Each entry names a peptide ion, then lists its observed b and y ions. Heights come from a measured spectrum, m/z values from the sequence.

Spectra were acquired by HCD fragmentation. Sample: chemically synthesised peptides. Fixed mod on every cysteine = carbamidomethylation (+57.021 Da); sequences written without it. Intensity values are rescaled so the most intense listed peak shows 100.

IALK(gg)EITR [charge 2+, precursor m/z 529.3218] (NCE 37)
175.119	23	y1
185.128	53	b2
276.167	19	y2
298.213	2	b3
380.719	14	y5++
389.251	22	y3
437.261	28	y6++
442.266	2	b7++
472.780	8	y7++
518.293	85	y4
540.350	1	b4
669.393	2	b5
760.431	94	y5
873.515	100	y6
944.552	85	y7

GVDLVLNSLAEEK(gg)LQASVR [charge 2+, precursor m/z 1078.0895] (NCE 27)
175.119	12	y1
272.124	30	b3
361.219	27	y3
385.208	55	b4
432.257	30	y4
484.277	52	b5
560.315	29	y5
597.361	28	b6
673.399	36	y6
711.404	15	b7
798.436	18	b8
836.455	30	y14++
885.989	17	y15++
915.537	32	y7
1044.580	31	y8
1173.622	55	y9
1244.659	100	y10
1357.743	38	y11
1444.775	65	y12
1558.818	67	y13
1671.902	45	y14
1770.971	17	y15

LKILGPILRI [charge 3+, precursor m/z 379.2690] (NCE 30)
242.186	10	b2
288.203	33	y2
306.216	24	y5++
355.270	6	b3
401.287	100	y3
468.354	1	b4
511.858	5	y9++
514.371	59	y4
525.376	26	b5
611.424	15	y5
622.429	3	b6
668.445	17	y6
781.529	14	y7
894.614	3	y8

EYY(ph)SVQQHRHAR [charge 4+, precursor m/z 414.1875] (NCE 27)
175.119	5	y1
192.111	2	y3++
226.130	2	y5+++
246.156	2	y2
270.162	7	y4++
311.502	4	y7+++
338.691	24	y5++
344.525	8	y8+++
373.536	24	y9+++
383.215	6	y3
402.720	54	y6++
454.546	75	y10+++
466.750	100	y7++
508.900	19	y11+++
516.284	21	y8++
559.800	27	y9++
681.315	4	y10++

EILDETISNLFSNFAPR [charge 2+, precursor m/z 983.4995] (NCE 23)
175.119	6	y1
243.134	11	b2
272.172	100	y2
343.209	51	y3
356.218	4	b3
471.245	9	b4
490.277	15	y4
600.288	13	b5
604.320	20	y5
691.352	41	y6
701.335	27	b6
814.419	17	b7
838.421	54	y7
862.436	12	y15++
901.451	7	b8
951.505	25	y8
1015.494	7	b9
1065.548	24	y9
1128.578	17	b10
1152.580	72	y10
1265.664	17	y11
1275.647	3	b11
1366.711	11	y12
1610.781	7	y14

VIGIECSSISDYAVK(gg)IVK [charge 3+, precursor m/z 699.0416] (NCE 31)
147.113	25	y1
213.160	54	b2
246.181	18	y2
270.181	36	b3
350.739	3	y5++
359.265	18	y3
383.265	6	b4
467.790	10	y7++
512.308	7	b5
568.819	6	y9++
601.403	47	y4
672.339	4	b6
700.472	41	y5
712.393	4	y12++
759.371	5	b7
771.509	53	y6
792.409	18	y13++
846.403	11	b8
856.930	20	y14++
913.472	4	y15++
934.572	33	y7
941.983	29	y16++
959.487	6	b9
998.525	6	y17++
1049.599	28	y8
1136.631	100	y9
1161.546	10	b11
1249.715	15	y10
1336.747	12	y11
1423.779	14	y12
1583.810	3	y13